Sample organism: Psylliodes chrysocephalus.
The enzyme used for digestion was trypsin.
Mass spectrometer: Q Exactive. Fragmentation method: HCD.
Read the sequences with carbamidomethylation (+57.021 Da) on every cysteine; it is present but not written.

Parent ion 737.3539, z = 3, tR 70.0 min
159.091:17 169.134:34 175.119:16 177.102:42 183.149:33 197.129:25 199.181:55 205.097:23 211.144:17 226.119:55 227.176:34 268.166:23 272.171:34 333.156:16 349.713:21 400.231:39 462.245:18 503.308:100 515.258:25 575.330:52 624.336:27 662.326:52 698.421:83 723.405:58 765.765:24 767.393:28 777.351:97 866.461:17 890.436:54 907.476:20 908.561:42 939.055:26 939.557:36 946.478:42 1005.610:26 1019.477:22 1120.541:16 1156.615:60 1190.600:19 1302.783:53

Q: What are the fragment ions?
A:
159.091  imm(W)
175.119  y1+
199.181  a2+
227.176  b2+
272.171  y2+
400.231  y3+
515.258  y4+
662.326  y5+
777.351  y6+
890.436  y7+
946.478  b8+
1019.477  y8+

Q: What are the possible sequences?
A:
#1 LLYGESPWGSTEIDFDQPR (0.99)

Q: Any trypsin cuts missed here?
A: No missed cleavages.